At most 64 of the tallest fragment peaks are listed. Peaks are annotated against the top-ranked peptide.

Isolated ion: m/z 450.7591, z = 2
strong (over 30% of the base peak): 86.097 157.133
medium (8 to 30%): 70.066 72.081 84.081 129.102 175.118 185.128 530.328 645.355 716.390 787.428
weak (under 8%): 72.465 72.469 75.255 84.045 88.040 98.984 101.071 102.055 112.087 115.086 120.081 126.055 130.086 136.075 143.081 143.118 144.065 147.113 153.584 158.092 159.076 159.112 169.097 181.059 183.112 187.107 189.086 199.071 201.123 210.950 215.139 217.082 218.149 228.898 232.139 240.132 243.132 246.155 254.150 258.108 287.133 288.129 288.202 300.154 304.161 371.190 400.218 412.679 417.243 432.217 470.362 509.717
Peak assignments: 175.118 y1 +R | 304.161 y2 +E | 417.243 y3 +I | 530.328 y4 +I | 645.355 y5 +D | 716.390 y6 +A | 787.428 y7 +A | 185.128 b2 +LA | 371.190 b4 +AD | 158.092 y1-NH3 | 287.133 y2-NH3 | 400.218 y3-NH3 | 157.133 a2 | 115.086 AA-CO internal | 143.081 AA internal | 215.139 IE-CO internal | 243.132 IE internal | 258.108 AAD internal | 300.154 ADI internal | 84.045 Imm-E-H2O | 86.097 Imm-L/I | 88.040 Imm-D | 102.055 Imm-E | 112.087 Imm-R-NH3
Peptide: LAADIIER (confidence 0.99)
Molecular formula: C39H69N11O13; Calculated mass: 899.5076 Da; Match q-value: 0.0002; Source protein: histidine kinase (NITMOv2_3271, A0A0K2GFN3); Location: 778-785; Protein's organism: Nitrospira moscoviensis; Observed mass: 899.504 Da

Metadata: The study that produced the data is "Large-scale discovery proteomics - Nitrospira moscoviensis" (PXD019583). Origin (species): Nitrospira moscoviensis. Sample conditions: run type: fraction series; strain: M-1; genome: NZ_CP011801.1; material: cells; medium: NOB mineral salts medium with nitrite; setting: membrane bioreactor, steady state; extract: soluble protein fraction, high pH reversed-phase fractionated; fraction: high pH fraction 2. Proteins were subjected to digestion with trypsin. Run on Q Exactive.